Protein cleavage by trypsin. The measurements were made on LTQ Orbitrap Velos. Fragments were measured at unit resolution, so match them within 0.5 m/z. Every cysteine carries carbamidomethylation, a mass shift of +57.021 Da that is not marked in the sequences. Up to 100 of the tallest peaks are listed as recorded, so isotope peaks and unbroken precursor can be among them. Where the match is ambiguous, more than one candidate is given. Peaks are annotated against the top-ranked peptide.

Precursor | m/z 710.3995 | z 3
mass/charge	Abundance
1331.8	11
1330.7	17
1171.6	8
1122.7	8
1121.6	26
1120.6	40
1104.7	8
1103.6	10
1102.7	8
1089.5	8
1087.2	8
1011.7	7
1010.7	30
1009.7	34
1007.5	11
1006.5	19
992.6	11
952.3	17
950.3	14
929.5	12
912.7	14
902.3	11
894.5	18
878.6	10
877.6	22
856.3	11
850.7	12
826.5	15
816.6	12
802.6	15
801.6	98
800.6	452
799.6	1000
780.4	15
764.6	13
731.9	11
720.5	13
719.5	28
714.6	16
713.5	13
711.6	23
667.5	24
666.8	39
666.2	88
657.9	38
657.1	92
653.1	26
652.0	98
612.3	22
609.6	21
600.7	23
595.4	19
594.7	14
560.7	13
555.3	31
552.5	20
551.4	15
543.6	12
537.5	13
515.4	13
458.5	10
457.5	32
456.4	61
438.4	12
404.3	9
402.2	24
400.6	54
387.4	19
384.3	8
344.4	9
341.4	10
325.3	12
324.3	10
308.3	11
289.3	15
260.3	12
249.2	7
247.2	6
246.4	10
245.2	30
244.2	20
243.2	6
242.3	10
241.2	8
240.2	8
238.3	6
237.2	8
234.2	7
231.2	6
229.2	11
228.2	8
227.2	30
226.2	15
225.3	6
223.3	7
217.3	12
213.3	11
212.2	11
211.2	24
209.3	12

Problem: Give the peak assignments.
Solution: 456.4 [y4] | 799.6 [y7] | 1009.7 [y9] | 227.2 [b2] | 719.5 [b6] | 1120.6 [b10] | 609.6 [b11 2+] | 666.2 [b12 2+] | 657.1 [b12-H2O 2+] | 720.5 [b6 isotope] | 800.6 [y7 isotope] | 1121.6 [b10 isotope]

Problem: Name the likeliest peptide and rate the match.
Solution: LLCKGFGTENPLPFVPVLK
Posterior probability: 99%

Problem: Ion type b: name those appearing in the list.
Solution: b2, b6, b10, b11 and b12.

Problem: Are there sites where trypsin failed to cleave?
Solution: 1 skipped, after K4.

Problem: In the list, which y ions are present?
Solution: y4, y7 and y9.

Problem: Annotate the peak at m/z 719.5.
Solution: m/z 719.5: b6, the first 6 residues (LLCKGF), charge 1+.